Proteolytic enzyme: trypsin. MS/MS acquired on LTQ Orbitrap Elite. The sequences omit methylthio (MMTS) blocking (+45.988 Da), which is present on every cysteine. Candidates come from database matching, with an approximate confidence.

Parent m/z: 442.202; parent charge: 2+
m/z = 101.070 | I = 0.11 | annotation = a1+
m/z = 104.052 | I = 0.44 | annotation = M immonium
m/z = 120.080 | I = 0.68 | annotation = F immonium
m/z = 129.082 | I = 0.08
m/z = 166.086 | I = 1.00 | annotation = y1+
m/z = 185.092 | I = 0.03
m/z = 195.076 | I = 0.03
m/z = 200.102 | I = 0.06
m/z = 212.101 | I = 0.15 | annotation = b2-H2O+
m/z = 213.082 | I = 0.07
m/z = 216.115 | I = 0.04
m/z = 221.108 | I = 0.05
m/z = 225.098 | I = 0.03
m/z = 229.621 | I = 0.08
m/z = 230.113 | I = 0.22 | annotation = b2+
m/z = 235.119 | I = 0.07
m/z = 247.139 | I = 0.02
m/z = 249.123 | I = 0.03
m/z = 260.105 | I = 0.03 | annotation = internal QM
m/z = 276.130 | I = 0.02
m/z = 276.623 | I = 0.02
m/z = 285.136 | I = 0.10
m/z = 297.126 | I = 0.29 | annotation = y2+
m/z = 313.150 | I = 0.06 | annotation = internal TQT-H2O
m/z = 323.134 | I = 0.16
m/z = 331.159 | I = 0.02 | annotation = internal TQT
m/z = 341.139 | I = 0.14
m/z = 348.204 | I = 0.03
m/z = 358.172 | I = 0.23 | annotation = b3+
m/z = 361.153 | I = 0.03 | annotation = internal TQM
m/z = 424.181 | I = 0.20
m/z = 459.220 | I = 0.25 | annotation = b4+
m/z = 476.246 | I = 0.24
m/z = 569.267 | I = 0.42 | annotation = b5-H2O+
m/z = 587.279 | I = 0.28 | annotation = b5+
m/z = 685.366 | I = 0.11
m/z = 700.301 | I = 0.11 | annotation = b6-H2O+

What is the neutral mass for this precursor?
The expression (m/z − 1.00728) × 2 evaluates to 882.389 Da.

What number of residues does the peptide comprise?
7 residues in total.

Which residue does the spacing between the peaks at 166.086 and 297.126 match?
The peaks are 131.040 apart, matching methionine (M) with residue mass 131.040.

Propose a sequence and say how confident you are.
QTQTQMF (95%)

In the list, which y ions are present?
y1 and y2.

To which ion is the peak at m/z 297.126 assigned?
What appears at m/z 297.126 is y2+, namely the last 2 residues (MF), charge 1+.